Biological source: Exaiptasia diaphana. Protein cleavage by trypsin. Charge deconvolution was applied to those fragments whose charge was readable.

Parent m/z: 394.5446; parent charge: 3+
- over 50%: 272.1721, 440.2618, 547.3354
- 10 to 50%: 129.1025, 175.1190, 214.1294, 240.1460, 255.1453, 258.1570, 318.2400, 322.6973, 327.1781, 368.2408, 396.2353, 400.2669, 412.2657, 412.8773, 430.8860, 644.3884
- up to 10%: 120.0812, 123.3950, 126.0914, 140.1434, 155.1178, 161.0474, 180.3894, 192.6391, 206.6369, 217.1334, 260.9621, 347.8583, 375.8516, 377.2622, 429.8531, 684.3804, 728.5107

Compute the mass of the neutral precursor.
1180.612 Da; that is (m/z − 1.00728) times 3.

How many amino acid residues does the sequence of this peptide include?
9 residues long.

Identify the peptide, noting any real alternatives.
RTS[+79.9663]LPFKPR [highly likely]; alternatively RT[+79.9663]SLPFKPR [less likely]
The fragments leave the site open.

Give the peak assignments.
{"547.3354": "y4", "440.2618": "b4-H3PO4", "272.1721": "y2", "400.2669": "y3", "644.3884": "y5", "175.1190": "y1", "322.6973": "y5++", "255.1453": "y2-NH3", "258.1570": "b2", "327.1781": "b3-H3PO4", "240.1460": "b2-H2O", "684.3804": "b6-H3PO4", "120.0812": "immonium F"}

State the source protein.
Aminotransferase class V domain-containing protein (A0A913XQ07), residues 629 to 637.

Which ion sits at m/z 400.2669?
Ion: y3. m/z: 400.2669. Corresponds to the last 3 residues (KPR), charge 1+.

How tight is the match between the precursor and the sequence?
The m/z should be 394.5445 in theory, so the error is +0.1 ppm.

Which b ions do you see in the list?
b2.